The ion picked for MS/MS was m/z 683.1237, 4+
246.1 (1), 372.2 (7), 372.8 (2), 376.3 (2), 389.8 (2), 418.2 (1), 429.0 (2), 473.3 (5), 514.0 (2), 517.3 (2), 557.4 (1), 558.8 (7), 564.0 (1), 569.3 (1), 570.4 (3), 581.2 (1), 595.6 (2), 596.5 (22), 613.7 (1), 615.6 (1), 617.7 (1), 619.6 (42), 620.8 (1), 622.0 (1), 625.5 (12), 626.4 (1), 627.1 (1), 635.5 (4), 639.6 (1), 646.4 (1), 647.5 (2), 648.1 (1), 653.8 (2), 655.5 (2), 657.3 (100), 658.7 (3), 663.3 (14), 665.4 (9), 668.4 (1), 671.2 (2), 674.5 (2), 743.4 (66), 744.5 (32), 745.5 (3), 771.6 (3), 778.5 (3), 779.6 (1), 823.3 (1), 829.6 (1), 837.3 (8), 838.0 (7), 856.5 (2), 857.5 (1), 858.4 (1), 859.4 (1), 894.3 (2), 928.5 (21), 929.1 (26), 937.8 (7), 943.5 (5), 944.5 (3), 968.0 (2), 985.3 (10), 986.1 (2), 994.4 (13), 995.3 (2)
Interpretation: [TMT6plex]-K[TMT6plex]LAEVTEEEWLSIPEVGDAR [secure, 99%]
Modified residues: a TMT 6/10/11-plex tag on the N-terminus and a TMT 6/10/11-plex tag on K1 | Formula: C116[13C]8H199N27[15N]2O39 | Calculated monoisotopic mass: 2728.4689 Da | Backbone bonds with an ion: 4 of 19 | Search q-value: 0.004 | Organism: Homo sapiens
Marked peaks: 743.4 y7, 372.2 y7++, 856.5 y8 +I, 943.5 y9 +S, 771.6 b3 +[TMT6plex]-K[TMT6plex]LA, 894.3 b11++, 937.8 b12++ +S, 994.4 b13++ +I, 928.5 b12-H2O++, 985.3 b13-H2O++, 744.5 y7 iso1, 857.5 y8 iso1, 944.5 y9 iso1

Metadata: The specimen is from Homo sapiens. Proteolysis was carried out with trypsin. Instrument: Orbitrap Fusion Lumos, CID. Expect fragment mass errors of up to 0.5 m/z.